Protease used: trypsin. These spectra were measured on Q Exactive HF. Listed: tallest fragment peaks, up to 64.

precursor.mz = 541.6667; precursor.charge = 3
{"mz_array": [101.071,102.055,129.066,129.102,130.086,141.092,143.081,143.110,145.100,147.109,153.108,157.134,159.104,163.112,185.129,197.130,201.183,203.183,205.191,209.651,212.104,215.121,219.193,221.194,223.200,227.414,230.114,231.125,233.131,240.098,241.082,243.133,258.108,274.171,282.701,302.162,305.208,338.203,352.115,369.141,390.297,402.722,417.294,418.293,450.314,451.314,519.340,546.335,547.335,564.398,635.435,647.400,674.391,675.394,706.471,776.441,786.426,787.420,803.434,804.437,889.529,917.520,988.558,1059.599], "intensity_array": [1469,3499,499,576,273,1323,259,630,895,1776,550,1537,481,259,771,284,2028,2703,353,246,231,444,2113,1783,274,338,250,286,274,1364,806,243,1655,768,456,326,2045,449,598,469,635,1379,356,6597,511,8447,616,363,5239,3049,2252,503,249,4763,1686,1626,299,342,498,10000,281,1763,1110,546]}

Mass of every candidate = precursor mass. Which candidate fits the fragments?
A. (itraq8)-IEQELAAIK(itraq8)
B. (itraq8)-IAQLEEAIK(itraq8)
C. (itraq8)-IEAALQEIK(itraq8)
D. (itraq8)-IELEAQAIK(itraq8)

(itraq8)-IEQELAAIK(itraq8) (A). Matching b and y ions: 12 for A, 7 for B, 6 for C and 8 for D.

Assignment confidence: near certain, 99%
Identified fragments: 101.071: imm. Q | 102.055: imm. E | 143.081: int. AA | 157.134: int. LA-28 | 185.129: int. LA | 230.114: int. EQ-28 | 240.098: int. EQ-18 | 243.133: int. EL | 258.108: int. EQ | 282.701: y2(2+) | 305.208: whole tag | 390.297: a1 | 418.293: b1 | 451.314: y1 | 519.340: a2 | 547.335: b2 | 564.398: y2 | 635.435: y3 | 647.400: a3 | 675.394: b3 | 706.471: y4 | 776.441: a4 | 786.426: b4-18 | 804.437: b4 | 889.529: a5 | 917.520: b5 | 988.558: b6 | 1059.599: b7